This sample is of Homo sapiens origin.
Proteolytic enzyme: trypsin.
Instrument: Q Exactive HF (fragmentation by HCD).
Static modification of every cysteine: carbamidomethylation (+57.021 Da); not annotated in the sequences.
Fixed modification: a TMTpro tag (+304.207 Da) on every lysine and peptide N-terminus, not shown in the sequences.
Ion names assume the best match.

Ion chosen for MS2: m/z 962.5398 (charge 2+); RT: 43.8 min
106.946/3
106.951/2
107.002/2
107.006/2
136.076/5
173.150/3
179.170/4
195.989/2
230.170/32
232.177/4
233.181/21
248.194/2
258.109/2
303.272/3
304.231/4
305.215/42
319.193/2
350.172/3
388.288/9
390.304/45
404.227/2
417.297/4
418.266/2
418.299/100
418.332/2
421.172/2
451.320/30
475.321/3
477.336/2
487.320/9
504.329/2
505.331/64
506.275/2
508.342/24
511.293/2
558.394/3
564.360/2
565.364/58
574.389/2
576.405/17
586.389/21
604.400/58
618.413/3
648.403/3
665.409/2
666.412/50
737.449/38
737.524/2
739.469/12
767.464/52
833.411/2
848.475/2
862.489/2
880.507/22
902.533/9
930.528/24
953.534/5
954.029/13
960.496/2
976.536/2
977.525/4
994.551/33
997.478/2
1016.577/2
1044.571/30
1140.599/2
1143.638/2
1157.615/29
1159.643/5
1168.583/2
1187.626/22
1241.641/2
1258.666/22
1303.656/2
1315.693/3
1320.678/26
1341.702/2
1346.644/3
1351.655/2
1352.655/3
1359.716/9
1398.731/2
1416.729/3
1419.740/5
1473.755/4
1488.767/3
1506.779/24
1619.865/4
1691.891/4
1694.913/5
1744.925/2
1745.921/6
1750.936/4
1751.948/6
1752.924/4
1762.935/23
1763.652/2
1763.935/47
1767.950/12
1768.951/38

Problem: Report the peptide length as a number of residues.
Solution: Length: 12 residues.

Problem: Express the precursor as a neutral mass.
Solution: Evaluating 2 × (m/z − 1.00728) gives 1923.065 Da.

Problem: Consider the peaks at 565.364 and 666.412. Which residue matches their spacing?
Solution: That is a gap of 101.048, so it matches threonine (T) (residue mass 101.048).

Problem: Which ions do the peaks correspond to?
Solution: 451.320 -> y(1) +K, 508.342 -> y(2) +G, 565.364 -> y(3) +G, 666.412 -> y(4) +T, 737.449 -> y(5) +A, 880.507 -> y(6) +E(me), 994.551 -> y(7) +N, 1157.615 -> y(8) +Y, 1320.678 -> y(9) +Y, 1419.740 -> y(10) +V, 1506.779 -> y(11) +S, 418.299 -> b(1) +I, 505.331 -> b(2) +S, 604.400 -> b(3) +V, 767.464 -> b(4) +Y, 930.528 -> b(5) +Y, 1044.571 -> b(6) +N, 1187.626 -> b(7) +E(me), 1258.666 -> b(8) +A, 1359.716 -> b(9) +T, 1416.729 -> b(10) +G, 1473.755 -> b(11) +G, 648.403 -> y(4)-H2O, 862.489 -> y(6)-H2O, 976.536 -> y(7)-H2O, 977.525 -> y(7)-NH3, 1303.656 -> y(9)-NH3, 1488.767 -> y(11)-H2O, 487.320 -> b(2)-H2O, 586.389 -> b(3)-H2O, 1241.641 -> b(8)-NH3, 1341.702 -> b(9)-H2O, 1398.731 -> b(10)-H2O, 390.304 -> a(1), 477.336 -> a(2), 576.405 -> a(3), 739.469 -> a(4), 902.533 -> a(5), 1016.577 -> a(6), 953.534 -> precursor-H2O++, 954.029 -> precursor-NH3++, 258.109 -> int(NE(me)), 350.172 -> int(SVY), 421.172 -> int(YNE(me)), 136.076 -> imm(Y), 305.215 -> cleaved tag

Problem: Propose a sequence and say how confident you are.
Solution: ISVYYNE(me)ATGGK (90%)

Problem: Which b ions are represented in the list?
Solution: b1, b2, b3, b4, b5, b6, b7, b8, b9, b10 and b11.

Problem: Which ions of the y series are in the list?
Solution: y1, y2, y3, y4, y5, y6, y7, y8, y9, y10 and y11.

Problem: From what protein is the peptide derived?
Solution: Tubulin beta chain (TUBB, P07437), residues 47 to 58.